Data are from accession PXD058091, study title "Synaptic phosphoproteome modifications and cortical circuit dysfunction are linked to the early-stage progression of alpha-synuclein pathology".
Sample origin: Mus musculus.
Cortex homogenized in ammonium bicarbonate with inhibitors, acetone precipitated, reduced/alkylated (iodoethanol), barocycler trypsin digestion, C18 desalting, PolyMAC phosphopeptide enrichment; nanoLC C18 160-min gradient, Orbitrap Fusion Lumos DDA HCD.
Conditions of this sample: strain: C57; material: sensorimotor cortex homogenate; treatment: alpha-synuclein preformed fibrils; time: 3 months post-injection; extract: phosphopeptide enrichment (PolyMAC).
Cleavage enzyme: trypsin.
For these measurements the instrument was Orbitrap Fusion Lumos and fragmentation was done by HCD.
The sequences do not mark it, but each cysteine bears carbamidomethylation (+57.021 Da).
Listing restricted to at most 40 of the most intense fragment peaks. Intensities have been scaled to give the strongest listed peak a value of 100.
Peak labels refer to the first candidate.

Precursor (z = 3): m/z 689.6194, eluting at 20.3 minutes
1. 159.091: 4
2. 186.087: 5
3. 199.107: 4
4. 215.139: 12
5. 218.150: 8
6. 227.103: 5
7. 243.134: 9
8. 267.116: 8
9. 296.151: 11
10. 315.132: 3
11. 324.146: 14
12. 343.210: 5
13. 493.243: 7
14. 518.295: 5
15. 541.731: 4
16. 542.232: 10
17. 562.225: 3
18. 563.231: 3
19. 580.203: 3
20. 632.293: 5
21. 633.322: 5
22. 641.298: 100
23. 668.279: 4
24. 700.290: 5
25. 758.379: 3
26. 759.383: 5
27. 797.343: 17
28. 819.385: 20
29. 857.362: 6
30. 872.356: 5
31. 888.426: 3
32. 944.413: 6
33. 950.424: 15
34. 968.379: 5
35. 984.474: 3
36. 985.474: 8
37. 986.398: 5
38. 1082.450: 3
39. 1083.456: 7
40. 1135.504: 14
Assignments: 159.091 -> W immonium; 218.150 -> y2; 296.151 -> a2; 324.146 -> b2; 562.225 -> b10^2; 563.231 -> y5; 580.203 -> int PHN[Deamidated]DD; 668.279 -> b6; 700.290 -> y6; 797.343 -> y7; 872.356 -> y16^2; 944.413 -> y8
Candidate: HWTGADCGTHFPHN[Deamidated]DDAK, probability 0.85
Chemical formula: C88H119N27O30S
Calculated monoisotopic mass: 2065.8337 Da
From protein: Disintegrin and metalloproteinase domain-containing protein 22 (Adam22, Q9R1V6)
Residues: 703-720
Precursor neutral mass: 2065.836 Da
Residues whose order the peaks leave open: H1-W2, T3-D6, C7-H10, N14-D16, A17-K18